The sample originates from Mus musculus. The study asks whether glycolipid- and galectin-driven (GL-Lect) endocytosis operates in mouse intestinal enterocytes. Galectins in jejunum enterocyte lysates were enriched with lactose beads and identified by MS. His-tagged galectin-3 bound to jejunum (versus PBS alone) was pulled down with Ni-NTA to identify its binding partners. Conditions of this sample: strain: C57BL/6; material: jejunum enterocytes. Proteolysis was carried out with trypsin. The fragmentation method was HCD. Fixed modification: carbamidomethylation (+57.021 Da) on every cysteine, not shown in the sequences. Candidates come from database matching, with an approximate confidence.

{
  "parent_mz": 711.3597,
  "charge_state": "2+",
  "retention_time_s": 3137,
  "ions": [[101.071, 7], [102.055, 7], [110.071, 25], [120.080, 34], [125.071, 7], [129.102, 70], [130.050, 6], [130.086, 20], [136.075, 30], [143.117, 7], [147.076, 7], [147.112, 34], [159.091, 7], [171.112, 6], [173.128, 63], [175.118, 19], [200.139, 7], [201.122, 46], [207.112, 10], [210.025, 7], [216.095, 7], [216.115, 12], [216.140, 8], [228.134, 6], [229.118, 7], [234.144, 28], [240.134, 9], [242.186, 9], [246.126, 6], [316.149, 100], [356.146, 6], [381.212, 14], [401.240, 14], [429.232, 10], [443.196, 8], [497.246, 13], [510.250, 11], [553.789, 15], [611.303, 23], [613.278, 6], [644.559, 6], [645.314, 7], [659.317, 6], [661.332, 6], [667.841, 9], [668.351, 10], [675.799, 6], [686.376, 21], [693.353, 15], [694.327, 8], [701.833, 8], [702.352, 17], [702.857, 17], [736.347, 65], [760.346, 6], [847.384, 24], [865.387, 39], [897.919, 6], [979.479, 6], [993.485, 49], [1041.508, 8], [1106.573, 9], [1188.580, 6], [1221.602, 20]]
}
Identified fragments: 147.112 -> y1; 234.144 -> y2; 381.212 -> y3; 510.250 -> y4; 736.347 -> y6; 865.387 -> y7; 993.485 -> y8; 497.246 -> y8++; 1106.573 -> y9; 553.789 -> y9++; 1221.602 -> y10; 611.303 -> y10++; 667.841 -> y11++; 201.122 -> b2; 316.149 -> b3; 429.232 -> b4; 686.376 -> b6; 1041.508 -> b9; 1188.580 -> b10; 129.102 -> y1-H2O; 130.086 -> y1-NH3; 847.384 -> y7-H2O; 668.351 -> b6-H2O; 173.128 -> a2; 401.240 -> a4; 702.352 -> p-H2O++; 229.118 -> int. LD; 242.186 -> int. IK; 356.146 -> int. EPE; 102.055 -> E immonium; 120.080 -> F immonium; 702.857 -> p-H2O++ isotope
Peptide: SLDIKEPEEFSK
Assignment confidence: very high
Modifications: none
Elemental formula: C63H100N14O23
Source protein: FSD1-like protein (Fsd1l, Q8BYN5)
Stretches of unproven order: P7-E8